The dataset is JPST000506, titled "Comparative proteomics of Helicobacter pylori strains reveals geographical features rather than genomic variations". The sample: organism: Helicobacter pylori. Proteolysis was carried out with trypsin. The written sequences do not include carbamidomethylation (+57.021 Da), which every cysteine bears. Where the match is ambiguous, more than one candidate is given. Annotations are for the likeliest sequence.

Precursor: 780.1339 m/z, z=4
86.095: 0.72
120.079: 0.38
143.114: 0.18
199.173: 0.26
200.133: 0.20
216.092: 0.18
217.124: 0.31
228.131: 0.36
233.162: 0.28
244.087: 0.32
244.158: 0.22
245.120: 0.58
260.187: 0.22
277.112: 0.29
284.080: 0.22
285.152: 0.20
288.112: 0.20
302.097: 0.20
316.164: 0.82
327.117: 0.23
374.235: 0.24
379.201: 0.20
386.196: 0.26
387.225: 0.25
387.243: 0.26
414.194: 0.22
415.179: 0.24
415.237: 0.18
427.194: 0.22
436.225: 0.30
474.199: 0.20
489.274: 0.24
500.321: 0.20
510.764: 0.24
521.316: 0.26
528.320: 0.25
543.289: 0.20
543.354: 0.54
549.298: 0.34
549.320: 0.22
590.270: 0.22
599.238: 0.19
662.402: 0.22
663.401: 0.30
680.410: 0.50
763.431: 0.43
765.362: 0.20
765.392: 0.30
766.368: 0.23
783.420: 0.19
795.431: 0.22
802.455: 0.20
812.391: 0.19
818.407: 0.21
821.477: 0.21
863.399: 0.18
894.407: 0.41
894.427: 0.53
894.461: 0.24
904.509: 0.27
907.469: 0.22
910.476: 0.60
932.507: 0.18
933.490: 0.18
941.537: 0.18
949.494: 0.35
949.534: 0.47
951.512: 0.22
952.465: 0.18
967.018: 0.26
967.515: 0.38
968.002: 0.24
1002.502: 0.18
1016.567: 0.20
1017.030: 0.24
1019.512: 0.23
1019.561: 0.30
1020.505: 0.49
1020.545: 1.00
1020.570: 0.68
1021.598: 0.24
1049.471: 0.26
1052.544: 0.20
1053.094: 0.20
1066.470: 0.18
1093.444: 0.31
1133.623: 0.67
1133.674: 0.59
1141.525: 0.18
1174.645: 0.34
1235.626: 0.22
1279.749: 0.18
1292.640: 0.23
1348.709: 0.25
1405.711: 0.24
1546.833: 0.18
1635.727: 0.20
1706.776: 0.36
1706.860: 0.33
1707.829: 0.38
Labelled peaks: y3 (374.235), y4 (489.274), y6 (765.392), y7 (894.427), y10 (1235.626), y11 (1348.709), b8 (952.465), b4-H2O (415.237), b5-H2O (543.289), b9-NH3 (1049.471), a2 (233.162), imm(L/I) (86.095), imm(F) (120.079)
Peptide call: FLTAQNYNNIFENTVLNNLEFEDNLK - 0.60
Another precursor seems to contribute: GLGHAILTGEALIGNEPFAVILADDLCISHDHPSVLK, 5+, precursor 779.41. Ions: y5 (543.354), b6 (549.320), y8 (932.507), b16 (1546.833)